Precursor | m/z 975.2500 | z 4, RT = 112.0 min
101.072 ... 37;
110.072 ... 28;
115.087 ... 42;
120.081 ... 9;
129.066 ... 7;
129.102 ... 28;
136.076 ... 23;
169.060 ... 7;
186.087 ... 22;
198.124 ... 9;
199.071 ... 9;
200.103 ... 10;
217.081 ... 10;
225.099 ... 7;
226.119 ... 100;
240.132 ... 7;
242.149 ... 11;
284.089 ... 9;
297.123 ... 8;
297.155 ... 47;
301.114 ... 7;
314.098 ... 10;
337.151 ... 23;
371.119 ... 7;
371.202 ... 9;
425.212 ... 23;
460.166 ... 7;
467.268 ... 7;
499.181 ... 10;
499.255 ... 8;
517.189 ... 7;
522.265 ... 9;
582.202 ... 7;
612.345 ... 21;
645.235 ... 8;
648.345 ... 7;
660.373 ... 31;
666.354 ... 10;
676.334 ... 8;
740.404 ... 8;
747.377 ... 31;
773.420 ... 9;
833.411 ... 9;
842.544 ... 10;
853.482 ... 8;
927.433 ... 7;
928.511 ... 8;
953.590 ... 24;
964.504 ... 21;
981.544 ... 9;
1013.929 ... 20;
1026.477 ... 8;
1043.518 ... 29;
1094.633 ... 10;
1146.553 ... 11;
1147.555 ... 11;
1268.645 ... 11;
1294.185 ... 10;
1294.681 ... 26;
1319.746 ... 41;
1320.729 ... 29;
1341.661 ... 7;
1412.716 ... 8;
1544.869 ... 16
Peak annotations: 371.202 y3 +SHK; 499.255 y4 +Q; 612.345 y5 +L; 740.404 y6 +Q; 853.482 y7 +L; 981.544 y8 +Q; 1094.633 y9 +L; 1319.746 y11 +PQ; 660.373 y11++; 1544.869 y13 +PQ; 1294.185 y23++; 186.087 b2 +GQ; 301.114 b3 +D; 517.189 b5 +SE; 645.235 b6 +Q; 129.102 y1-H2O; 964.504 y8-NH3; 169.060 b2-NH3; 284.089 b3-NH3; 371.119 b4-NH3; 499.181 b5-H2O; 240.132 APA internal; 297.155 PQA internal; 425.212 QPQA internal; 460.166 QDSE internal; 522.265 PAQPQ internal; 666.354 PQAQLQ internal; 676.334 PEAQLH internal; 101.072 Q immonium; 110.072 H immonium; 1294.681 y23++ iso1
Proposed peptide: GQDSEQPQAQLQPEAQLHAPAQPQPQLQLQLQSHK isolated at M+1
Confidence: fairly high
Mods: none | Chemical formula: C167H266N52O56 | Calculated monoisotopic mass: 3895.9565 Da | Bonds covered: 14 of 34 | Source protein: Bromodomain adjacent to zinc finger domain protein 2A (BAZ2A, Q9UIF9) | Protein positions: 1211-1245 | Organism: Homo sapiens | Precursor neutral mass: 3896.971 Da (M+1 peak) | Residues the ladder does not order: G1-Q2, S4-E5, P7-Q12, P13-Q22, P23-Q24, P25-Q26, S33-K35

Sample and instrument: organism=Homo sapiens. Sample conditions: material: peripheral blood mononuclear cells; treatment: inflammatory stimulation plus dexamethasone; extract: nuclear proteins; method: Q Exactive LC-MS/MS. The digesting enzyme was trypsin. The fragments were produced by HCD.